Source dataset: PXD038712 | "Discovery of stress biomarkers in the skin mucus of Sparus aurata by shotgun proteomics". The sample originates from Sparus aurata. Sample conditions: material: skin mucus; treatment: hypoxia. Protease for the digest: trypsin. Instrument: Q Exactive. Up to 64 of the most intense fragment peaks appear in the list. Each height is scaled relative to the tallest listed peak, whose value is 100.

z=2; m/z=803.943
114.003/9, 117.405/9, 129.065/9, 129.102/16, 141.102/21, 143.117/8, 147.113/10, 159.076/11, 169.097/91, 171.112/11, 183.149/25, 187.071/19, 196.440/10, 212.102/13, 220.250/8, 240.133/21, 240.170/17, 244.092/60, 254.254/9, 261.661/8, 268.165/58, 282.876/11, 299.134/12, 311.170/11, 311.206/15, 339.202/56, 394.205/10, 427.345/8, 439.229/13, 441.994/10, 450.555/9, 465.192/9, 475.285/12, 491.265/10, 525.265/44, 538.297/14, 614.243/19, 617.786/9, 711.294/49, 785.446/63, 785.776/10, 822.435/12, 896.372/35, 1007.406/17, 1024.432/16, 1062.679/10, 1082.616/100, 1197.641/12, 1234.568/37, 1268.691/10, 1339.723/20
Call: AVPANLISQLFFMR
Confidence: 60%
Measured neutral mass: 1605.871 Da
Fragment matches:
1339.723: y11
171.112: b2
268.165: b3
339.202: b4
143.117: a2
240.170: a3
311.206: a4
Further peaks fit a co-eluting peptide: DAGMPIQGQPC(+57.02)FC(+57.02)K (2+), giving y1 147.113, b2 187.071, b3 244.092, y4 614.243, y5 711.294, y7 896.372, y8 1024.432, y10 1234.568